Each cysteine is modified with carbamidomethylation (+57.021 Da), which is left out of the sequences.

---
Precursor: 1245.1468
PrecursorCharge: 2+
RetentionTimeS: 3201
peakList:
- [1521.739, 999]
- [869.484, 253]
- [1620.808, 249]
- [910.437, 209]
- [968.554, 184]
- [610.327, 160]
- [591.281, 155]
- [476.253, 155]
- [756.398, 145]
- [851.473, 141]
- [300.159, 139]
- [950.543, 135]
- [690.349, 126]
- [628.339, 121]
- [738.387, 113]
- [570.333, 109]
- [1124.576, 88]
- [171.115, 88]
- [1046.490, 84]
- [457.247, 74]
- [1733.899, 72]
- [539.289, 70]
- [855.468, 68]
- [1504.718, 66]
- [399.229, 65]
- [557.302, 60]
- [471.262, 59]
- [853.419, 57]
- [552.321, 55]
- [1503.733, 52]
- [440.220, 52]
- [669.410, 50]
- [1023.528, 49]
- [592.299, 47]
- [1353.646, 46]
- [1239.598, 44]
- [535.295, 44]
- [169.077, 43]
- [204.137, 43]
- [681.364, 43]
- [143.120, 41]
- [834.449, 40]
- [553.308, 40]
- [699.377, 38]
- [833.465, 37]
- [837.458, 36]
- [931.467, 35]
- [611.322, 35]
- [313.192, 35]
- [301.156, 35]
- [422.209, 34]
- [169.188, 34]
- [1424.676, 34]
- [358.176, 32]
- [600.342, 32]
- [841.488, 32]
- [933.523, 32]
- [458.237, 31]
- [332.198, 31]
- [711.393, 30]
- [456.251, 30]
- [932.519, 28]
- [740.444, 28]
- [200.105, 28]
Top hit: GLEVGTAQIVPANDTLGYVDGSQGK
Estimated confidence: 99%
PTMs: none
Molecular formula: C107H173N29O39
Theoretical neutral mass: 2488.2445 Da
Error: +13.9 ppm
Bonds covered: 21 of 24
Source protein: serine-type D-Ala-D-Ala carboxypeptidase (RAK27_15080, A0AAW9K5Y1)
Residues: 384-408
Protein's organism: Carnobacterium maltaromaticum
Neutral mass: 2488.279 Da
Residues whose order the peaks leave open: G1-L2, G21-S22, G24-K25
Matched peaks:
- 143.120: a2
- 171.115: b2
- 200.105: internal AQ
- 204.137: y2
- 300.159: b3
- 301.156: internal TAQ
- 313.192: internal AQI
- 332.198: y3
- 358.176: internal GTAQ
- 399.229: b4
- 456.251: b5
- 458.237: y5-H2O
- 476.253: y5
- 539.289: b6-H2O
- 557.302: b6
- 591.281: y6
- 600.342: a7
- 610.327: b7-H2O
- 628.339: b7
- 690.349: y7
- 738.387: b8-H2O
- 756.398: b8
- 841.488: a9
- 851.473: b9-H2O
- 853.419: y8
- 869.484: b9
- 910.437: y9
- 950.543: b10-H2O
- 968.554: b10
- 1023.528: y10
- 1124.576: y11
- 1239.598: y12
- 1353.646: y13
- 1424.676: y14
- 1503.733: y15-H2O
- 1504.718: y15-NH3
- 1521.739: y15
- 1620.808: y16
- 1733.899: y17

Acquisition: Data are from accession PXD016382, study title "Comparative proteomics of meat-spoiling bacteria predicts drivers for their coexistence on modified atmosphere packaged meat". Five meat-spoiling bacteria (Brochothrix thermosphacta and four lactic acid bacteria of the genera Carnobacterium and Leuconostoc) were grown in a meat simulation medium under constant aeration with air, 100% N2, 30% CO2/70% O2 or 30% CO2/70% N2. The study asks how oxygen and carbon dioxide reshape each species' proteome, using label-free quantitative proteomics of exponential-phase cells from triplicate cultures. Sample details: material: bacterial cells; medium: meat simulation medium; time: exponential growth phase. Proteolysis was carried out with trypsin. Instrument and fragmentation method: Q Exactive HF-X, HCD.